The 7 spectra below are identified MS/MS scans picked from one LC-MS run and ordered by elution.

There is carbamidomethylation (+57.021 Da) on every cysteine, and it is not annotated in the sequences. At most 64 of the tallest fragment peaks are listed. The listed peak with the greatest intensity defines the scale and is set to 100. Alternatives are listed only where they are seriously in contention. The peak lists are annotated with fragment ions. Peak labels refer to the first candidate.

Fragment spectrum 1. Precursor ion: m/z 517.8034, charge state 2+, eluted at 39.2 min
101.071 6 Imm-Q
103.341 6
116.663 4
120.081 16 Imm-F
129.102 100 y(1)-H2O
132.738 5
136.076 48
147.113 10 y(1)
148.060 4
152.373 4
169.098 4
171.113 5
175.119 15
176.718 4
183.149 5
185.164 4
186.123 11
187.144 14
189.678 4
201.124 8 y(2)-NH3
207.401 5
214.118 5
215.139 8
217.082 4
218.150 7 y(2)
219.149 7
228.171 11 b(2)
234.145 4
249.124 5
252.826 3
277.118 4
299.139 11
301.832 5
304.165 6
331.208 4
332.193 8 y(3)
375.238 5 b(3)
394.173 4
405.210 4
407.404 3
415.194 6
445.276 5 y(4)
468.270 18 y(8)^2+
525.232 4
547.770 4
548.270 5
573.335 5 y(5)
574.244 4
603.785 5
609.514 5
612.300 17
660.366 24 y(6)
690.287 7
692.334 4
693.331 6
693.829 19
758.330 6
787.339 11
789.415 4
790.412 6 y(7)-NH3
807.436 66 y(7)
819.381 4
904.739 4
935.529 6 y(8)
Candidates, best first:
#1 VKFSQLNAK (0.99)
Precursor error: +0.2 ppm; Precursor neutral mass: 1033.592 Da

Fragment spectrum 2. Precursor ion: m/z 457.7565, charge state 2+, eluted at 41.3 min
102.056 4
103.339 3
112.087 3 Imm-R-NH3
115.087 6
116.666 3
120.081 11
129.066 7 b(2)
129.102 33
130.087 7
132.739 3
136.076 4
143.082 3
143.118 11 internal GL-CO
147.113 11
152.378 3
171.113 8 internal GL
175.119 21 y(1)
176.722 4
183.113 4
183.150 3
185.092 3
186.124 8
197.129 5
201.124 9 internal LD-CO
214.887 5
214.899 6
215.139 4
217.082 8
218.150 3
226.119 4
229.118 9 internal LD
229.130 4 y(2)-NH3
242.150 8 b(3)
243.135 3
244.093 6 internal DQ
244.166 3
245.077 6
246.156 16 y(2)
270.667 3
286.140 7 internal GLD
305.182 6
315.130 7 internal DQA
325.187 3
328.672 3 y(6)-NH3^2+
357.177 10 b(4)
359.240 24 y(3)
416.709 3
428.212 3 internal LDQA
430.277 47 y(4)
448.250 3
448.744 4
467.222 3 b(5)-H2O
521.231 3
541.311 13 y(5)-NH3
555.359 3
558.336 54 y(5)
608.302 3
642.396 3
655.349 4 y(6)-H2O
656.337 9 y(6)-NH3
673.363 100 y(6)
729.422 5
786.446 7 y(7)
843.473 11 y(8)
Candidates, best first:
#1 AGLDQAIAR (0.99)
Precursor error: +0.3 ppm; Precursor neutral mass: 913.498 Da

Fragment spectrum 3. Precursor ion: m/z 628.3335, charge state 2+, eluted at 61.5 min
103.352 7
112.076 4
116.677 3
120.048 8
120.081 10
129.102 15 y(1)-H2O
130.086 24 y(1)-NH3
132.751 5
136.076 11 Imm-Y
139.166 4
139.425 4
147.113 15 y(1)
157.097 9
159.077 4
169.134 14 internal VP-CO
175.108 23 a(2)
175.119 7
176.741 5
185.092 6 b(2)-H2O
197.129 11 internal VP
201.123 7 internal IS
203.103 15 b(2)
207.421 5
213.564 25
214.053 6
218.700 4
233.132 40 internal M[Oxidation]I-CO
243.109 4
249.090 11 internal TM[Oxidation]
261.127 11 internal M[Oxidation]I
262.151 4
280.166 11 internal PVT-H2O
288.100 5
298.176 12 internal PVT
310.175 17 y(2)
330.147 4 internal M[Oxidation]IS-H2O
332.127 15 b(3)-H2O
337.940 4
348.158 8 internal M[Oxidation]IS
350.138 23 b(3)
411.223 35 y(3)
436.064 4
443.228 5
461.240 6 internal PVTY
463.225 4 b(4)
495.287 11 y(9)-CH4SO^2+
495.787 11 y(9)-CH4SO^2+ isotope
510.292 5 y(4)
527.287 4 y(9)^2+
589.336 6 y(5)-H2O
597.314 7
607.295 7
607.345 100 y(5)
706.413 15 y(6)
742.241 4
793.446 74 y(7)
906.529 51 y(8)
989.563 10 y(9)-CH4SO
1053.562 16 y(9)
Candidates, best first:
#1 TTM[Oxidation]ISVPVTYK (0.99)
Precursor error: -0.4 ppm; Precursor neutral mass: 1254.652 Da

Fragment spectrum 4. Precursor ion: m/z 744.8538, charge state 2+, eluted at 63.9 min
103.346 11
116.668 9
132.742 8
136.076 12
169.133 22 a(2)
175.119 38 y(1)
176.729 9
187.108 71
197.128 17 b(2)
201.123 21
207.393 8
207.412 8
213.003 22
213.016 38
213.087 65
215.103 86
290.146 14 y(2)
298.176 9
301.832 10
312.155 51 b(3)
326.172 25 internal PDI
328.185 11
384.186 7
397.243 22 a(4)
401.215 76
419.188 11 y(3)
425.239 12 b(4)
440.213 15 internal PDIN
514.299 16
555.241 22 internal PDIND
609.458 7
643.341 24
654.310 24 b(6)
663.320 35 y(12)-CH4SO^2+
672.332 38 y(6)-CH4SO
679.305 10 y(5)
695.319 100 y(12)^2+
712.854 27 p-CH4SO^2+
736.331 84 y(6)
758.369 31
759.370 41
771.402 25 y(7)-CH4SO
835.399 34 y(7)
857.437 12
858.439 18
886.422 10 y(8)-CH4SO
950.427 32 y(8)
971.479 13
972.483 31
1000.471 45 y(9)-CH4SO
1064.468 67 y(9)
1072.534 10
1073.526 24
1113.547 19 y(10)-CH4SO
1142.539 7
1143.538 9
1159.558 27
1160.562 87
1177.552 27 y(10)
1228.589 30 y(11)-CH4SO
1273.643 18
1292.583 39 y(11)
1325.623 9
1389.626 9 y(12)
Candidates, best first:
#1 VPDINDVGLM[Oxidation]EDR (0.99)
Precursor error: +0.3 ppm; Precursor neutral mass: 1487.693 Da

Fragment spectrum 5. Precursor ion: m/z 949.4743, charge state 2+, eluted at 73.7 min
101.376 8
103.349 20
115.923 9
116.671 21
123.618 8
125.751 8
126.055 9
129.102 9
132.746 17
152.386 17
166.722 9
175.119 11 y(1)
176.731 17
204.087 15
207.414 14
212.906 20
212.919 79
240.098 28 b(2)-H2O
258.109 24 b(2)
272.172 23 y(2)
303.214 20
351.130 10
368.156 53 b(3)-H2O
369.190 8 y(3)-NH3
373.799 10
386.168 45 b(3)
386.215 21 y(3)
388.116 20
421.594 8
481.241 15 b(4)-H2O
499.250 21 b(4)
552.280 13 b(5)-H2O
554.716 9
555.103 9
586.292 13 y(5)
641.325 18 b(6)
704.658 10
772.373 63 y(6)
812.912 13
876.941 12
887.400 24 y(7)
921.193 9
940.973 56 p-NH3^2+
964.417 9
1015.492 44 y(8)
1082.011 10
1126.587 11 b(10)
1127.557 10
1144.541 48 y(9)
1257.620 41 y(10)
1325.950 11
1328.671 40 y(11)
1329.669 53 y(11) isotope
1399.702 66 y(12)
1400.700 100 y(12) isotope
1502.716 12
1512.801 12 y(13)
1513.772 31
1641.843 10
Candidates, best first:
#1 EQQIAALEKDWAENPR (0.99)
Precursor error: +0.6 ppm; Precursor neutral mass: 1896.934 Da

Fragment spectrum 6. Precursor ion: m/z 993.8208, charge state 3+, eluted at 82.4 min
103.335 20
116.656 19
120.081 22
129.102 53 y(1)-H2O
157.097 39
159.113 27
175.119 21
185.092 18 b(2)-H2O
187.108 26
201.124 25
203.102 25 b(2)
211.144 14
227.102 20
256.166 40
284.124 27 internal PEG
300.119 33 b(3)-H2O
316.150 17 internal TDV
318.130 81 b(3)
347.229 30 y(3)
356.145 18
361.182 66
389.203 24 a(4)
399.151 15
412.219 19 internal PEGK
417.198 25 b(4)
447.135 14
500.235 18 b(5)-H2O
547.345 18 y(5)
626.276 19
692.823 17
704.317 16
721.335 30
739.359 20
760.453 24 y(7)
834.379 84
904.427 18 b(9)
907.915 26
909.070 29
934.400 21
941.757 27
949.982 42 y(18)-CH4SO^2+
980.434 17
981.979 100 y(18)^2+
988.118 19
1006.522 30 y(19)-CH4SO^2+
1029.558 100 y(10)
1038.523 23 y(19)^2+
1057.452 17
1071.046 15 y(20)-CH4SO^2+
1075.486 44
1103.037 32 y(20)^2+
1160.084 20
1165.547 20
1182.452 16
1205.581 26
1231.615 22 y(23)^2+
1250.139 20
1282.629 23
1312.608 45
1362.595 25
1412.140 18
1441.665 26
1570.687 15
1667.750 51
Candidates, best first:
#1 TTDVTGSIELPEGKEM[Oxidation]VM[Oxidation]PGDNVSITVK (0.90)
Precursor error: -2.0 ppm; Precursor neutral mass: 2978.441 Da

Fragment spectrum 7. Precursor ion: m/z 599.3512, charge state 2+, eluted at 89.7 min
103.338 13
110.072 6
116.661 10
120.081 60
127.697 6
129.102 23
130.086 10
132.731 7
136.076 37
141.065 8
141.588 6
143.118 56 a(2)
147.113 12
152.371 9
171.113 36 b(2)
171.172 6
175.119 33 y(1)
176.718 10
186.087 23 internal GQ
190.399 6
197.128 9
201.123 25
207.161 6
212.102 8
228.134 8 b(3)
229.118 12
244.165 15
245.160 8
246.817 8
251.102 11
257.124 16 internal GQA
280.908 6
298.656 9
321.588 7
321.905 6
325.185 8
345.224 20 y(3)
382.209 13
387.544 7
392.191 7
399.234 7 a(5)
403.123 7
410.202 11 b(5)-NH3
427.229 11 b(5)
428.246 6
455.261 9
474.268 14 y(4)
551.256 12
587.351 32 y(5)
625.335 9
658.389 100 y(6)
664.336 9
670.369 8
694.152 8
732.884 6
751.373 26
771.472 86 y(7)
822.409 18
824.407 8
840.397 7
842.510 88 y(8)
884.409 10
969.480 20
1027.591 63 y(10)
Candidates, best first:
#1 GIGQAIALELGR (0.99)
Precursor error: +0.1 ppm; Precursor neutral mass: 1196.688 Da

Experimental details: Cleavage enzyme: trypsin. Instrument = Q Exactive HF.